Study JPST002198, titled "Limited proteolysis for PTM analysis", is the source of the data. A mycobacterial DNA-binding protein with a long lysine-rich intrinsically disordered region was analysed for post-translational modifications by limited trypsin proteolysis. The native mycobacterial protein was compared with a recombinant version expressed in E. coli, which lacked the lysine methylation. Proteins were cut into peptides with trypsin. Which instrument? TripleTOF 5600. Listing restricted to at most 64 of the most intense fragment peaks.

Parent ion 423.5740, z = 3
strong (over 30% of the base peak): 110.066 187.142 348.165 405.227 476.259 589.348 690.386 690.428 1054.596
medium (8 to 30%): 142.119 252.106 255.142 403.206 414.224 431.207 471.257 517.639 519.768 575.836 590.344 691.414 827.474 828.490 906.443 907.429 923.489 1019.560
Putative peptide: TILNHTLGFPR
Certainty: firm
Modified residues: none
Chemical formula: C58H93N17O15
Calculated mass: 1267.7037 Da
Intensity explained: 55%
Bond coverage: 6 of 10
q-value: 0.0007
Source protein: 5-methyltetrahydropteroyltriglutamate--homocysteine methyltransferase (metE, Q8X8L5)
Protein's organism: Escherichia coli
Fragment matches: [(187.142, "a(2)"), (255.142, "y(2)-NH3"), (405.227, "y(7)-H2O++"), (414.224, "y(7)++"), (471.257, "y(8)++"), (476.259, "y(4)"), (589.348, "y(5)"), (690.386, "y(6)"), (923.489, "y(8)-H2O"), (1054.596, "y(9)")]